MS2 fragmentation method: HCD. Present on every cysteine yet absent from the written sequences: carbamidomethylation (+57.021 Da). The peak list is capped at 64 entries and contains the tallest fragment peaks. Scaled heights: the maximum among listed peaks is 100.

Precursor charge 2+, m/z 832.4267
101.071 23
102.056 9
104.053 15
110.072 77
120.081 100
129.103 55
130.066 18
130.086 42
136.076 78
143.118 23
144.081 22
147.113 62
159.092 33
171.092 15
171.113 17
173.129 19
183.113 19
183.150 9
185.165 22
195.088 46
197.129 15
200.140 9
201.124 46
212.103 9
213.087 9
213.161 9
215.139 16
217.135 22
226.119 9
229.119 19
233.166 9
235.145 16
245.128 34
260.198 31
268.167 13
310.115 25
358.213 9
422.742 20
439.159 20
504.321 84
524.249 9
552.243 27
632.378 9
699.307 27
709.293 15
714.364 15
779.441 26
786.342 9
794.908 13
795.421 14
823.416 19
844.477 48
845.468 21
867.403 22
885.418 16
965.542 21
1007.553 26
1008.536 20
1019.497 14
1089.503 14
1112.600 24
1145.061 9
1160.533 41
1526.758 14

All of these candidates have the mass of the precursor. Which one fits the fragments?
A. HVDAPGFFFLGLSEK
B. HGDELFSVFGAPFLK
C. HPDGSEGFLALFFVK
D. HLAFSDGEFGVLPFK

Answer: B
Matched b and y ions per candidate: 2 for A, 16 for B, 1 for C and 3 for D.

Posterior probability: 99%
What each peak is:
ion	m/z
immonium E	102.06
immonium H	110.07
immonium F	120.08
y1-18	129.10
y1-17	130.09
y1	147.11
b2	195.09
int(PF-28)	217.14
int(GAP)	226.12
int(PF)	245.13
y2	260.20
b3	310.12
int(PFL)	358.21
b4	439.16
y4	504.32
a5	524.25
b5	552.24
y6	632.38
b6	699.31
y7	779.44
b7	786.34
p-18^2	823.42
b8-18	867.40
b8	885.42
y9	965.54
b10	1089.50
y10	1112.60
b11	1160.53